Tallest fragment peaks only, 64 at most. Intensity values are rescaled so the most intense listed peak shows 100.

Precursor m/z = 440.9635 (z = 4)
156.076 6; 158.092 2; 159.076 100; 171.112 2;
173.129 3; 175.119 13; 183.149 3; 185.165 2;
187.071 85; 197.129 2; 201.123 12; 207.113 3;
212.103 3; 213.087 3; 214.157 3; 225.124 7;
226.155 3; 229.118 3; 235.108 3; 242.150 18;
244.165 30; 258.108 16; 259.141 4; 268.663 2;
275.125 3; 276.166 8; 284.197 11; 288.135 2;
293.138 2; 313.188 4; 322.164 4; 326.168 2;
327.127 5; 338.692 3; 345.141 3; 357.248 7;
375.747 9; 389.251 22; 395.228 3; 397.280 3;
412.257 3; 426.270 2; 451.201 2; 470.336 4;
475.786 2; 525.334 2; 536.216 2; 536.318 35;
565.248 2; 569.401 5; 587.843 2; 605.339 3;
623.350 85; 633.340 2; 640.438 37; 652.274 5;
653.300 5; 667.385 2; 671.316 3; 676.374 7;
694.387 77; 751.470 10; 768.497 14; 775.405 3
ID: GDIHTFPLDLSNSAHH, probability 85%
Chemical formula: C77H113N23O25
Mass error: -1.6 ppm
Share of listed intensity explained: 4%
Bond coverage: 7 of 15
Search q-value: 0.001
Neutral mass: 1759.825 Da
Specificity: one end was not made by the enzyme
Order not fixed by the main ion series: G1-H4, T5-F6, P7-L10, S13-A14
Fragment ions:
156.076 6 y1+; 158.092 2 ?; 159.076 100 ?; 171.112 2 ?;
173.129 3 ?; 175.119 13 ?; 183.149 3 ?; 185.165 2 ?;
187.071 85 ?; 197.129 2 ?; 201.123 12 ?; 207.113 3 ?;
212.103 3 b4++; 213.087 3 ?; 214.157 3 ?; 225.124 7 ?;
226.155 3 ?; 229.118 3 ?; 235.108 3 ?; 242.150 18 ?;
244.165 30 ?; 258.108 16 ?; 259.141 4 ?; 268.663 2 ?;
275.125 3 y2-H2O+; 276.166 8 ?; 284.197 11 ?; 288.135 2 ?;
293.138 2 y2+; 313.188 4 ?; 322.164 4 ?; 326.168 2 ?;
327.127 5 ?; 338.692 3 ?; 345.141 3 ?; 357.248 7 ?;
375.747 9 ?; 389.251 22 ?; 395.228 3 ?; 397.280 3 ?;
412.257 3 ?; 426.270 2 ?; 451.201 2 y4+; 470.336 4 ?;
475.786 2 ?; 525.334 2 ?; 536.216 2 ?; 536.318 35 ?;
565.248 2 y5+; 569.401 5 ?; 587.843 2 ?; 605.339 3 ?;
623.350 85 ?; 633.340 2 ?; 640.438 37 ?; 652.274 5 y6+;
653.300 5 b6-H2O+; 667.385 2 ?; 671.316 3 b6+; 676.374 7 ?;
694.387 77 ?; 751.470 10 ?; 768.497 14 ?; 775.405 3 ?

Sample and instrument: The protease here was trypsin. Data were collected with HCD fragmentation on Orbitrap Exploris 240.